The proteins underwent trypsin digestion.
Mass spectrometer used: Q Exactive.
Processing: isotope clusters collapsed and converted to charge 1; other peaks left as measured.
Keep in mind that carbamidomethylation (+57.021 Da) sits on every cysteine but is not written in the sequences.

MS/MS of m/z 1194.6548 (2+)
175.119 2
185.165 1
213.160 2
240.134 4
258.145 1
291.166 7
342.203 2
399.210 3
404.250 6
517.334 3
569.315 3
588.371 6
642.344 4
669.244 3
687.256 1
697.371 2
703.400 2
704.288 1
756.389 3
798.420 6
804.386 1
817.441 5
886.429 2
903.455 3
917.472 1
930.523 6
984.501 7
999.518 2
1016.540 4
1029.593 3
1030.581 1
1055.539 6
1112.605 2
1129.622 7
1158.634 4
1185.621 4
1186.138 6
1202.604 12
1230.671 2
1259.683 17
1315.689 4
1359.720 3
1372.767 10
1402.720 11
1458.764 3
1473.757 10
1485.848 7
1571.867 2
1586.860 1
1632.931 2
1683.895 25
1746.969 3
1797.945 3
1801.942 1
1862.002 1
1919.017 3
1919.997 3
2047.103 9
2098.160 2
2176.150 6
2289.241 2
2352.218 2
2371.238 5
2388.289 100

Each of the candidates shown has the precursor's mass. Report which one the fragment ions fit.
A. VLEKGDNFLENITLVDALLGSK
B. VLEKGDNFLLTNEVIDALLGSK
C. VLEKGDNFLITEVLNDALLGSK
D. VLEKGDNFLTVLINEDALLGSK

The answer is C, VLEKGDNFLITEVLNDALLGSK. b and y ions with a match: 23 for A, 26 for B, 30 for C and 21 for D.

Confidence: 0.99
Identified fragments:
2388.289: precursor
1259.683: y12
1372.767: y13
2047.103: y19
1129.622: b10
291.166: y3
1485.848: y14
1186.138: precursor-NH3^2
404.250: y4
2176.150: y20
588.371: y6
930.523: y9
817.441: y8
642.344: b6
1016.540: b9
1158.634: y11
240.134: internal EK-H2O
1029.593: y10
1919.017: y18
1746.969: y16
903.455: b8
517.334: y5
1359.720: b12
756.389: b7
213.160: b2
999.518: b9-NH3
703.400: y7
342.203: b3
1632.931: y15
2098.160: b19
1112.605: b10-NH3
1230.671: b11
1571.867: b14
886.429: b8-NH3
2289.241: y21
258.145: internal EK
185.165: a2
1862.002: y17